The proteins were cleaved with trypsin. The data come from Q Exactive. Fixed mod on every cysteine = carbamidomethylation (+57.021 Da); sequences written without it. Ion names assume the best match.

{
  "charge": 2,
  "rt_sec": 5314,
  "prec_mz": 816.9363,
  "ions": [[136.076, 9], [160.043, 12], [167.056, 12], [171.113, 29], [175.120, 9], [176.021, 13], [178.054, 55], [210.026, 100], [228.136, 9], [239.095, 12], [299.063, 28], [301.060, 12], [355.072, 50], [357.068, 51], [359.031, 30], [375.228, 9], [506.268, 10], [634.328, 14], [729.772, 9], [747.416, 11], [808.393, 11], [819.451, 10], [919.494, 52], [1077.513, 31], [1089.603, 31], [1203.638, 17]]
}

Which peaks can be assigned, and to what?
375.228 = y3; 506.268 = y4; 634.328 = y5; 747.416 = y6; 919.494 = y8; 1089.603 = y10; 1203.638 = y11; 171.113 = b2; 228.136 = b3

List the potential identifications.
VAGTTNGITALQMDIK (99%)

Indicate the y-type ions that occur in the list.
y3, y4, y5, y6, y8, y10 and y11.

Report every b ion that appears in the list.
b2 and b3.

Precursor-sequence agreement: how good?
The calculated m/z comes out at 816.9349, for an error of +1.7 ppm.

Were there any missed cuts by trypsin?
The peptide contains none.